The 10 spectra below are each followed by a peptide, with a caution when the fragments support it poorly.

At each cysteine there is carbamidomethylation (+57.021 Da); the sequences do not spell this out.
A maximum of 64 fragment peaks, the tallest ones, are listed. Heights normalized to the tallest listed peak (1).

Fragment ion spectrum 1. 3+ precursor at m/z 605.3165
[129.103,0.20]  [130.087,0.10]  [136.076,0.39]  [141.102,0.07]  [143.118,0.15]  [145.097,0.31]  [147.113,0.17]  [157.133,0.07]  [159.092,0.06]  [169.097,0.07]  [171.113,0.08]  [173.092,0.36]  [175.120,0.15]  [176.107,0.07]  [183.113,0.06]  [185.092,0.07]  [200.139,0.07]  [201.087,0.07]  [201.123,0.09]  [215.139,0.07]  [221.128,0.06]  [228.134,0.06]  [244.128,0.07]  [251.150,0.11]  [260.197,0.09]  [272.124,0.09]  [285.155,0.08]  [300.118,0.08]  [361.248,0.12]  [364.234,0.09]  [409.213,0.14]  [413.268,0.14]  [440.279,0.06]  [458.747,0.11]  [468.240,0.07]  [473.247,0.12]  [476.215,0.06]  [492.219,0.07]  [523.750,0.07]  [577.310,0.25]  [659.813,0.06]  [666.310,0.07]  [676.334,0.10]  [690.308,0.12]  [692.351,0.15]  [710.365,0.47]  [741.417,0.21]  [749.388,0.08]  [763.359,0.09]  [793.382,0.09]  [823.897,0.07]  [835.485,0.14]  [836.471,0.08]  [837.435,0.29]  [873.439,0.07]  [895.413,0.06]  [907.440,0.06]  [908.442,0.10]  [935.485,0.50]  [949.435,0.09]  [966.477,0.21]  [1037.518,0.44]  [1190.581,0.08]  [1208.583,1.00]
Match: LHLVSCPAPSYQVDVK selected as M+1
ID confidence: medium, 70%
Could also be: something else (very low, 30%)
Fragment matches: 147.113 -> y1 | 935.485 -> y8 | 468.240 -> y8^2+ | 251.150 -> b2 | 364.234 -> b3 | 710.365 -> b6 | 129.103 -> y1-18 | 130.087 -> y1-17 | 692.351 -> b6-18 | 476.215 -> internal-PSYQ | 690.308 -> internal-PSYQVD | 136.076 -> Imm-Y

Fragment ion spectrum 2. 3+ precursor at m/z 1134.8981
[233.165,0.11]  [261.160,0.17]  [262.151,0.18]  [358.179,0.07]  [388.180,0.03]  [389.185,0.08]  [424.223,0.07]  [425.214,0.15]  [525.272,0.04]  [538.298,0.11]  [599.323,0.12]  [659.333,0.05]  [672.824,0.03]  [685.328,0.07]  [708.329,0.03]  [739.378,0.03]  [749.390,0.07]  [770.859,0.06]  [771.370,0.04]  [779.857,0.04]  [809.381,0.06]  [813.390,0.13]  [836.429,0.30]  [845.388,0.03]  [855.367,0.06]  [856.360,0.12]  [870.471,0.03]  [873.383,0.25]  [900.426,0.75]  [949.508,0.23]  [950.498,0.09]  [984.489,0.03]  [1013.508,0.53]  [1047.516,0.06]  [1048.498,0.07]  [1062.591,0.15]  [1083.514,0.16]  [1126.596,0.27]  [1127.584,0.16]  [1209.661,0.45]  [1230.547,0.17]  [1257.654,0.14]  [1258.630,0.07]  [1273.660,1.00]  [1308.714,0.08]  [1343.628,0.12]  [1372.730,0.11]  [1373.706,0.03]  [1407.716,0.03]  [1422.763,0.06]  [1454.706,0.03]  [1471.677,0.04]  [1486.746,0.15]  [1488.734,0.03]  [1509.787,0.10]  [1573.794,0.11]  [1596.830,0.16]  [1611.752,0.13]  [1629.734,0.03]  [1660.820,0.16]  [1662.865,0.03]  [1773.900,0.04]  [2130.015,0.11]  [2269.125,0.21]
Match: LFYTSNM[Dioxidation]PIMLQSALSSNVFLISQM[Oxidation]LYSR
ID confidence: fairly high, 85%
Could also be: something else (very low, 15%)
Modifications: dioxidation on M7 and oxidation on M25
Molecular formula: C152H240N36O46S3
Fragment matches: 262.151 -> y2 | 425.214 -> y3 | 538.298 -> y4 | 685.328 -> y5 | 813.390 -> y6 | 900.426 -> y7 | 1013.508 -> y8 | 1126.596 -> y9 | 1273.660 -> y10 | 1372.730 -> y11 | 1486.746 -> y12 | 1573.794 -> y13 | 1660.820 -> y14 | 1773.900 -> y15 | 1257.654 -> y22^2+ | 261.160 -> b2 | 424.223 -> b3 | 525.272 -> b4 | 1230.547 -> b10 | 1343.628 -> b11 | 1471.677 -> b12 | 1629.734 -> b14 | 2130.015 -> b19 | 749.390 -> y6-64 | 836.429 -> y7-64 | 949.508 -> y8-64 | 1062.591 -> y9-64 | 1209.661 -> y10-64 | 1422.763 -> y12-64 | 1596.830 -> y14-64 | 708.329 -> b6-18 | 1611.752 -> b14-18 | 233.165 -> a2 | 388.180 -> internal-SSNV | 389.185 -> internal-QM[Oxidation]L

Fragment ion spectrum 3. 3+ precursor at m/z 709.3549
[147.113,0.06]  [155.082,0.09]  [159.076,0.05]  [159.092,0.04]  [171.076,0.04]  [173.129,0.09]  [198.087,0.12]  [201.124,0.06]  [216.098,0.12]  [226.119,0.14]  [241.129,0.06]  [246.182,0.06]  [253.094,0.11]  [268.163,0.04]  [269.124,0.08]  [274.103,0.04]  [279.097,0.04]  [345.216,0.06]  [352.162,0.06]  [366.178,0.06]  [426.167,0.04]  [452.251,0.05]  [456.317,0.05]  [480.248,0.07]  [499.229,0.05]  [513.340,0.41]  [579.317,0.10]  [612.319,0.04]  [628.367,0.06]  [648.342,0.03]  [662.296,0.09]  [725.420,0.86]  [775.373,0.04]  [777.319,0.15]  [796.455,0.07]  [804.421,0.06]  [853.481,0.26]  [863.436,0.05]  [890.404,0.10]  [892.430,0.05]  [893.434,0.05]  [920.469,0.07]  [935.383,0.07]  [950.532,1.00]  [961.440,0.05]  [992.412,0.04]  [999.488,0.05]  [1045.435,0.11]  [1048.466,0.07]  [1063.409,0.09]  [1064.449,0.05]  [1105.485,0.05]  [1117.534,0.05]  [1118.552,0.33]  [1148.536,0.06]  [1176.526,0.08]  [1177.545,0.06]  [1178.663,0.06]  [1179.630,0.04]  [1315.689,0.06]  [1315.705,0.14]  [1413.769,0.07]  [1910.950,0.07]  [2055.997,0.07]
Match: AGSADYFVHDLPGAPDGPLVK
ID confidence: high, 99%
Modifications: none
Molecular formula: C97H144N24O30
Cleavage: one end was not made by the enzyme
Fragment matches: 147.113 -> y1 | 246.182 -> y2 | 456.317 -> y4 | 513.340 -> y5 | 628.367 -> y6 | 725.420 -> y7 | 796.455 -> y8 | 853.481 -> y9 | 950.532 -> y10 | 1315.705 -> y13 | 920.469 -> y17^2+ | 1910.950 -> y18 | 216.098 -> b3 | 1176.526 -> b11 | 198.087 -> b3-18 | 269.124 -> b4-18 | 1045.435 -> b10-18 | 1148.536 -> a11 | 155.082 -> internal-PG | 159.076 -> internal-SA | 226.119 -> internal-PGA | 253.094 -> internal-HD | 274.103 -> internal-SAD | 279.097 -> internal-DY | 352.162 -> internal-VHD | 366.178 -> internal-HDL | 426.167 -> internal-DYF | 480.248 -> internal-PDGPL | 499.229 -> internal-FVHD | 579.317 -> internal-PDGPLV

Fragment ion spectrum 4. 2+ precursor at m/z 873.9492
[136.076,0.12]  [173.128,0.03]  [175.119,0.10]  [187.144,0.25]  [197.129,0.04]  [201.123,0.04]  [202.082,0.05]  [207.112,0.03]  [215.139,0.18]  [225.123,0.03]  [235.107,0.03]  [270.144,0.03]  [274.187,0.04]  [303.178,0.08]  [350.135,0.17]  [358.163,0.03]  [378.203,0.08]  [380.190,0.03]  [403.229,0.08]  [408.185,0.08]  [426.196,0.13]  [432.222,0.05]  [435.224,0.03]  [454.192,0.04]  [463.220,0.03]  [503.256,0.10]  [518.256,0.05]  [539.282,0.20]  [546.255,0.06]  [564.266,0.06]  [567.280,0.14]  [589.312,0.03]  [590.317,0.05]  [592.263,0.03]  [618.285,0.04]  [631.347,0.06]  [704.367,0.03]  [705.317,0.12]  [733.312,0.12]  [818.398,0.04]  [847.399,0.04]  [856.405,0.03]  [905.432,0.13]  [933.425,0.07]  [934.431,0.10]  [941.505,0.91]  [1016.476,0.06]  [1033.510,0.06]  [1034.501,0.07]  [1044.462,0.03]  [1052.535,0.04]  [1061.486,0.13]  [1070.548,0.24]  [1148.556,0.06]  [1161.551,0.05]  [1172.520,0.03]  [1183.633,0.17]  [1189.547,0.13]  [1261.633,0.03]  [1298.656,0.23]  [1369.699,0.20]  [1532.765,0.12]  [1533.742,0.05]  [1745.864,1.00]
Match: APTNTIDETVWETLR selected as M+1
ID confidence: very low, 35%
Could also be: something else (medium, 65%)
Fragment matches: 175.119 -> y1 | 704.367 -> y5 | 1148.556 -> y9 | 1261.633 -> y10 | 270.144 -> b3 | 1745.864 -> p

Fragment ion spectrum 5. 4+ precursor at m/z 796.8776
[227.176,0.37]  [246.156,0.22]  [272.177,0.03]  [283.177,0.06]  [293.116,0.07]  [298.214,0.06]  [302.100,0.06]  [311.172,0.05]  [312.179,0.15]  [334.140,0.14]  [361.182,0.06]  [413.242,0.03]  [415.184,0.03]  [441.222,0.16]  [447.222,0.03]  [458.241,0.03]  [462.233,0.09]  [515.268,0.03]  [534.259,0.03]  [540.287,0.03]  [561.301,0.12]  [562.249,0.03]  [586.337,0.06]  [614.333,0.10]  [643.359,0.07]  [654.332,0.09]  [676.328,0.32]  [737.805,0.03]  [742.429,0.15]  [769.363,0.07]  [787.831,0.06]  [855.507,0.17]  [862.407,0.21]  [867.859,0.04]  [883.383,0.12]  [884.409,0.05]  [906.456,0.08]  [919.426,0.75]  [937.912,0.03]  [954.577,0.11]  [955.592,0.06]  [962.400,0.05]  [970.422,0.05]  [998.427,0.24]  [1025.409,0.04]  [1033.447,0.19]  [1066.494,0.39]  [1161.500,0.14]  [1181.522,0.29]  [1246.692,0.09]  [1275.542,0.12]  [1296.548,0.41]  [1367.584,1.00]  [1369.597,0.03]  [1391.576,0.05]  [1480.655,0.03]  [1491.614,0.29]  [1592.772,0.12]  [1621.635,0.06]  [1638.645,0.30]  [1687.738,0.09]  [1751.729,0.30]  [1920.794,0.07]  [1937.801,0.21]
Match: VLKPGGVFGVYEWLM[Oxidation]TDNYDNDNVEHR selected as M+1
ID confidence: high, 99%
Modifications: oxidation on M15
Molecular formula: C142H207N37O45S
Fragment matches: 312.179 -> y2 | 441.222 -> y3 | 540.287 -> y4 | 654.332 -> y5 | 769.363 -> y6 | 998.427 -> y8 | 1161.500 -> y9 | 1275.542 -> y10 | 1491.614 -> y12 | 1638.645 -> y13 | 1751.729 -> y14 | 1937.801 -> y15 | 855.507 -> b9 | 954.577 -> b10 | 1246.692 -> b12 | 737.805 -> y12-17^2+ | 1621.635 -> y13-17 | 1687.738 -> y14-64 | 867.859 -> y14-17^2+ | 1920.794 -> y15-17 | 1025.409 -> y16-17^2+ | 283.177 -> internal-KPG | 311.172 -> internal-PGGV | 458.241 -> internal-PGGVF

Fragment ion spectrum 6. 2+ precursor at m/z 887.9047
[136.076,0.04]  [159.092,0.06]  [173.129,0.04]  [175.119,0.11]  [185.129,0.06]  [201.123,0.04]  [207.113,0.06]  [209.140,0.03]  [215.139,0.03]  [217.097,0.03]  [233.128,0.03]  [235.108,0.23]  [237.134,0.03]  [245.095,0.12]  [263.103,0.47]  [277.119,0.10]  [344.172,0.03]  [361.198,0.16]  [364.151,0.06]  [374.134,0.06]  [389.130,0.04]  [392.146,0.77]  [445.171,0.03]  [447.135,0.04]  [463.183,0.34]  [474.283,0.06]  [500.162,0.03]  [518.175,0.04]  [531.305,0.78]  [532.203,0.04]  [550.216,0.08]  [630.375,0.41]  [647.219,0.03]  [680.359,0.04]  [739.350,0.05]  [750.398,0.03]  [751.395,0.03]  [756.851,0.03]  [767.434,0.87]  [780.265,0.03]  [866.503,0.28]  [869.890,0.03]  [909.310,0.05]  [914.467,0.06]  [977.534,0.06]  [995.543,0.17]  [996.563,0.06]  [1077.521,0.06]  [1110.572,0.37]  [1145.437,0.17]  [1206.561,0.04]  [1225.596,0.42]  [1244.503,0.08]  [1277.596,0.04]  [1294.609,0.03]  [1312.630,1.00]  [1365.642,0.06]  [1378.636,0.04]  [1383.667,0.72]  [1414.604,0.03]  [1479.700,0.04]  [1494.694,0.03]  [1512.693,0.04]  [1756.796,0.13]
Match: [Formyl]-SFEASDDEVHVGLWR
ID confidence: medium, 65%
Could also be: S[Formyl]FEASDDEVHVGLWR (very low, 20%); something else (very low, 15%)
Same sequence; the site is what is uncertain.
Fragment matches, taking the likeliest candidate: 175.119 -> y1 | 361.198 -> y2 | 474.283 -> y3 | 531.305 -> y4 | 630.375 -> y5 | 767.434 -> y6 | 866.503 -> y7 | 995.543 -> y8 | 1110.572 -> y9 | 1225.596 -> y10 | 1312.630 -> y11 | 1383.667 -> y12 | 756.851 -> y13^2+ | 263.103 -> b2 | 392.146 -> b3 | 463.183 -> b4 | 550.216 -> b5 | 780.265 -> b7 | 909.310 -> b8 | 1145.437 -> b10 | 1244.503 -> b11 | 1414.604 -> b13 | 344.172 -> y2-17 | 750.398 -> y6-17 | 977.534 -> y8-18 | 1294.609 -> y11-18 | 1494.694 -> y13-18 | 245.095 -> b2-18 | 374.134 -> b3-18 | 445.171 -> b4-18 | 532.203 -> b5-18 | 235.108 -> a2 | 364.151 -> a3 | 209.140 -> internal-VH-28 | 237.134 -> internal-VH | 277.119 -> internal-FE | 389.130 -> internal-ASDD | 447.135 -> internal-SDDE | 159.092 -> Imm-W

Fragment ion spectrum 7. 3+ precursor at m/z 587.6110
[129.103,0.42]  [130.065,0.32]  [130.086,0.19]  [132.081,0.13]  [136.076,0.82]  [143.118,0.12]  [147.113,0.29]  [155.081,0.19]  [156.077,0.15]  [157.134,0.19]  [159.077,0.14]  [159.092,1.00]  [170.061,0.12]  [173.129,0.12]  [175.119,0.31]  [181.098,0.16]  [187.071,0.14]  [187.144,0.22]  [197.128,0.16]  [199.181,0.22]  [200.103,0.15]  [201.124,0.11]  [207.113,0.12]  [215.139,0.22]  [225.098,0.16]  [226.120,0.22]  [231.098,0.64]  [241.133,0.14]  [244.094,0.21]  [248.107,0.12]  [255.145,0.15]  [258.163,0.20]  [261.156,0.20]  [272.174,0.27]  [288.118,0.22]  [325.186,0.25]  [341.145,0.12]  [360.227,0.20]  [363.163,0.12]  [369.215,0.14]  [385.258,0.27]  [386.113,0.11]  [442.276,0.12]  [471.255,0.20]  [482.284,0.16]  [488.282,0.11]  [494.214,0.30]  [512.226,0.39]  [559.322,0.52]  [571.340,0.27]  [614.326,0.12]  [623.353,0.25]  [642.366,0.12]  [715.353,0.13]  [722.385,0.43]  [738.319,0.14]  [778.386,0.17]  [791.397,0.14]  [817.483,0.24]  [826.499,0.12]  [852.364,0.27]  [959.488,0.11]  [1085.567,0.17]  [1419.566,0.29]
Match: HSWTPENWYAQVNK selected as M+1
ID confidence: high, 99%
Modifications: none
Molecular formula: C81H110N22O23
Fragment matches: 147.113 -> y1 | 261.156 -> y2 | 360.227 -> y3 | 488.282 -> y4 | 559.322 -> y5 | 722.385 -> y6 | 225.098 -> b2 | 512.226 -> b4 | 738.319 -> b6 | 852.364 -> b7 | 129.103 -> y1-18 | 130.086 -> y1-17 | 471.255 -> y4-17 | 494.214 -> b4-18 | 341.145 -> internal-PEN | 136.076 -> Imm-Y | 159.092 -> Imm-W

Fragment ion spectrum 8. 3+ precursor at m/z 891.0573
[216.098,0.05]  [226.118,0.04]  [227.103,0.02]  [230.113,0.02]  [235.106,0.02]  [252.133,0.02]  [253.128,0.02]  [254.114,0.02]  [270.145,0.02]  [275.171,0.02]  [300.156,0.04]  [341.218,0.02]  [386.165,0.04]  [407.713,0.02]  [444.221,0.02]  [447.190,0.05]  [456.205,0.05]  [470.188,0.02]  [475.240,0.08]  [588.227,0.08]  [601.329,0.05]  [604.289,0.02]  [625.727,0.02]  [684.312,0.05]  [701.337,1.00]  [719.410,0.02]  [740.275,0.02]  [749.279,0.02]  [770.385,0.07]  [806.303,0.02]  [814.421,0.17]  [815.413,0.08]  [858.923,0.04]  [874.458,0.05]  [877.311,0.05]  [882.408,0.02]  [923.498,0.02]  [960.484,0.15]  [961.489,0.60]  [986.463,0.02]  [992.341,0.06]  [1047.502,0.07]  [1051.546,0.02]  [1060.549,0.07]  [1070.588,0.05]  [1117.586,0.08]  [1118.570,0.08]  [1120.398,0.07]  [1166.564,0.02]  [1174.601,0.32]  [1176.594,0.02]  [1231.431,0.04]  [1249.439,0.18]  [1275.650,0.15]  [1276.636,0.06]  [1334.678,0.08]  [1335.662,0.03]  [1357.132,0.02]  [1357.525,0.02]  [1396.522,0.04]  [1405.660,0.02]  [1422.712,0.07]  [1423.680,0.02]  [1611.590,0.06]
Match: [Formyl]-NKDSDSSDDQEFTGGVFLPEYHR
ID confidence: fairly high, 90%
Modifications: formylation on the N-terminus
Molecular formula: C114H163N31O44
Fragment matches: 475.240 -> y3 | 604.289 -> y4 | 701.337 -> y5 | 814.421 -> y6 | 407.713 -> y6^2+ | 961.489 -> y7 | 1060.549 -> y8 | 1117.586 -> y9 | 1174.601 -> y10 | 1275.650 -> y11 | 1422.712 -> y12 | 386.165 -> b3 | 588.227 -> b5 | 877.311 -> b8 | 992.341 -> b9 | 1120.398 -> b10 | 1249.439 -> b11 | 1396.522 -> b12 | 749.279 -> b13^2+ | 1611.590 -> b15 | 806.303 -> b15^2+ | 684.312 -> y5-17 | 253.128 -> b2-18 | 254.114 -> b2-17 | 1231.431 -> b11-18 | 740.275 -> b13-18^2+ | 216.098 -> internal-TGG | 227.103 -> internal-PE

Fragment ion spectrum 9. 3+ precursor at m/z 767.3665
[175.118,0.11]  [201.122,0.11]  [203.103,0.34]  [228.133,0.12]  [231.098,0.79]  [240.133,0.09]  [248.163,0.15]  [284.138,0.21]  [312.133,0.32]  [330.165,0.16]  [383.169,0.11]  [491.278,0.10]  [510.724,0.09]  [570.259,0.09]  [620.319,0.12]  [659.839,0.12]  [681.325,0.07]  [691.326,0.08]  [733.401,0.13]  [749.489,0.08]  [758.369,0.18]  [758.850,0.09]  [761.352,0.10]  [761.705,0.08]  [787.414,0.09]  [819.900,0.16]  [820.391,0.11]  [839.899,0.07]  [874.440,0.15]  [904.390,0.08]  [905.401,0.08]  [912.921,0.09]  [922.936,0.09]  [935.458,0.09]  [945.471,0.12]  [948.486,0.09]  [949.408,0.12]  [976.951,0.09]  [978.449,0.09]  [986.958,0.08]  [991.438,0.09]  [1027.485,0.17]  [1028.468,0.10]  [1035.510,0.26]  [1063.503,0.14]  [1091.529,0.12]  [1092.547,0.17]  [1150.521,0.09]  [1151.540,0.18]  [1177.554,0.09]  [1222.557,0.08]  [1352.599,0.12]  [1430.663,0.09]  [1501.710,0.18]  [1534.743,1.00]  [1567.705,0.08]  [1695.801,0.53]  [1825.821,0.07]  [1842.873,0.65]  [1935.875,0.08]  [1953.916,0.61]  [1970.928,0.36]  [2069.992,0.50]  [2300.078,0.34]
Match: no confident match

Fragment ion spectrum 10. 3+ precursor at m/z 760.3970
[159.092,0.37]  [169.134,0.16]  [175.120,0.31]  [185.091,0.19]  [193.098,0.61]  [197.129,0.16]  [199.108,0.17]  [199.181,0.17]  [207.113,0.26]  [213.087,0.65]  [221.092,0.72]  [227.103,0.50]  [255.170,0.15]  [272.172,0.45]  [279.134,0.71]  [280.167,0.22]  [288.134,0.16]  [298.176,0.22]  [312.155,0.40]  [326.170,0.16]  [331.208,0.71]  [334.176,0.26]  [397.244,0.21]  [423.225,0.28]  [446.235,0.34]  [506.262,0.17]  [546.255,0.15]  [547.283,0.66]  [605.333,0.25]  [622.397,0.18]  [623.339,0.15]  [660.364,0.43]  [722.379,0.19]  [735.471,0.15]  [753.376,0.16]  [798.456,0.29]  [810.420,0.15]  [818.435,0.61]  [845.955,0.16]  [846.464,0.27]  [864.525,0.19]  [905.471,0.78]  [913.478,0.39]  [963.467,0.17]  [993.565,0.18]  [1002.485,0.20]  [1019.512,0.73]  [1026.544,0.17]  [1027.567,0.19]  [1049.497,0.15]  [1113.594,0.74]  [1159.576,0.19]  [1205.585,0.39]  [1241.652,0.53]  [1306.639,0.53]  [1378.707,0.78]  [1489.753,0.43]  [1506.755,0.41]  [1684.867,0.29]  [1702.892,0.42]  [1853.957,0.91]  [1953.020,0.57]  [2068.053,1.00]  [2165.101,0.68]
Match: IPDVYALQHQSLDSYLFIR selected as M+1
ID confidence: fairly high, 90%
Modifications: none
Molecular formula: C106H160N26O30
Fragment matches: 175.120 -> y1 | 798.456 -> y6 | 913.478 -> y7 | 1113.594 -> y9 | 1241.652 -> y10 | 1378.707 -> y11 | 1506.755 -> y12 | 810.420 -> y13^2+ | 845.955 -> y14^2+ | 1853.957 -> y15 | 1953.020 -> y16 | 2068.053 -> y17 | 2165.101 -> y18 | 326.170 -> b3 | 1489.753 -> y12-17 | 298.176 -> a3 | 312.155 -> internal-PDV | 334.176 -> internal-VYA | 546.255 -> internal-PDVYA

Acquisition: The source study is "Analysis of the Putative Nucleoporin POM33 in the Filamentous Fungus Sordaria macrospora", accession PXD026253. The sample material stems from Sordaria macrospora. The protease used was trypsin. Tandem mass spectra were obtained on Q Exactive HF. Fragment peaks have been charge-reduced to 1+ wherever their charge could be determined.